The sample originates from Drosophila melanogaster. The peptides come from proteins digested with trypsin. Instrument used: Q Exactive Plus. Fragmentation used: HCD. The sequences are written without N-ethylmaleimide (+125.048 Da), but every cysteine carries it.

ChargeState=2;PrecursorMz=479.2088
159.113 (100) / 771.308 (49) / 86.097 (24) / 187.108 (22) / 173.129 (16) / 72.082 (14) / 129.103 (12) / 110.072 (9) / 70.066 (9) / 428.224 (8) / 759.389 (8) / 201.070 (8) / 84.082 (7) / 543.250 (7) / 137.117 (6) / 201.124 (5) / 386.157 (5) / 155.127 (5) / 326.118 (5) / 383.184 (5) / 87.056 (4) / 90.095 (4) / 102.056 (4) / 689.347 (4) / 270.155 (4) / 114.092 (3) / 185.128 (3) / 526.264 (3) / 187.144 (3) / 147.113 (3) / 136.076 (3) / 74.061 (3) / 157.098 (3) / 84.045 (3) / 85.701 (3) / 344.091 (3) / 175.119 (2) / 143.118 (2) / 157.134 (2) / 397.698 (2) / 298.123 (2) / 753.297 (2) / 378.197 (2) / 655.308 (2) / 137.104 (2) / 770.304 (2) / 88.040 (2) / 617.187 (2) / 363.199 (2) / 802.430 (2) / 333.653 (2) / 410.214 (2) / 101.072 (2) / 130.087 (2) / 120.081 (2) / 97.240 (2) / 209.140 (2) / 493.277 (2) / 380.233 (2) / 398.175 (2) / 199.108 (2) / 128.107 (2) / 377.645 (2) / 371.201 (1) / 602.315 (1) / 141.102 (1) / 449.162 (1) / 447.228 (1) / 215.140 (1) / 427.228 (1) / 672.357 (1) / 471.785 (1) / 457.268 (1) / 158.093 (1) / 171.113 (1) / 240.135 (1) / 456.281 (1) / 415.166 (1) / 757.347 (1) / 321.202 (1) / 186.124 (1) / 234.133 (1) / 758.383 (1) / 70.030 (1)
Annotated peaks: 72.082 [immonium V], 74.061 [immonium T], 88.040 [immonium D], 137.117 [y1-H2O], 155.127 [y1], 159.113 [a2], 187.108 [b2], 270.155 [y2], 344.091 [internal CD], 371.201 [y3], 377.645 [y6-NH3^2], 386.157 [y6^2], 410.214 [y4-H2O], 415.166 [b3], 428.224 [y4], 543.250 [y5], 753.297 [y6-H2O], 771.308 [y6]
Candidate: SVCDGTDK[Label:13C(6)15N(2)]
Estimated confidence: confident
Other possibilities: -
PTMs: a heavy SILAC label on K8
Chemical formula: C31[13C]6H60N8[15N]2O17S
Calculated mass: 956.4001 Da
Error: +3.1 ppm
Share of listed intensity explained: 52%
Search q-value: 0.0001
Species: Drosophila melanogaster
Observed mass: 956.403 Da